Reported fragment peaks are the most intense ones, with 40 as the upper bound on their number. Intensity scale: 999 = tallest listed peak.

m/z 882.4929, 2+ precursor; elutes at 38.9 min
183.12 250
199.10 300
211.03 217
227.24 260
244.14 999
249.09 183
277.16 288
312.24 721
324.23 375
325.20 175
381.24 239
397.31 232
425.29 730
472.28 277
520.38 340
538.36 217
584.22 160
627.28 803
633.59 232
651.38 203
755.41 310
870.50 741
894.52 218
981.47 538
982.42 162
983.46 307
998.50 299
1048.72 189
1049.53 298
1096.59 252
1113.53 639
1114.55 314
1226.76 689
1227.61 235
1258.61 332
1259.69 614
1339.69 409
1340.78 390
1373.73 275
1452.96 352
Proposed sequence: TPILLLDQPTAELDPK
ID confidence: high
Formula: C80H134N18O26 | Precursor mass error: -0.2 ppm | Matched intensity: 68% | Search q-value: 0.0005 | Observed mass: 1762.971 Da
Annotated peaks: [(199.10, "b2"), (227.24, "y2-NH3"), (244.14, "y2"), (312.24, "b3"), (397.31, "a4"), (425.29, "b4"), (472.28, "y4"), (520.38, "b5-H2O"), (538.36, "b5"), (584.22, "y5-NH3"), (651.38, "b6"), (755.41, "y7-H2O"), (870.50, "y8"), (894.52, "b8"), (981.47, "y9-NH3"), (982.42, "y9-NH3 M+1"), (998.50, "y9"), (1096.59, "y10-NH3"), (1113.53, "y10"), (1114.55, "y10 M+1"), (1226.76, "y11"), (1227.61, "y11 M+1"), (1339.69, "y12"), (1340.78, "y12 M+1"), (1452.96, "y13")]

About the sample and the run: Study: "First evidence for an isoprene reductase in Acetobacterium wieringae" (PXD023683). Sample conditions: organism: enrichment culture (Acetobacterium wieringae and Comamonas sp.); material: cells; medium: H2/bicarbonate minimal medium; treatment: isoprene; time: 10 days. Proteolytic enzyme: trypsin. How were the spectra acquired? On Orbitrap Fusion Lumos, using HCD. Fragment masses are of low resolution, good to about 0.5 m/z.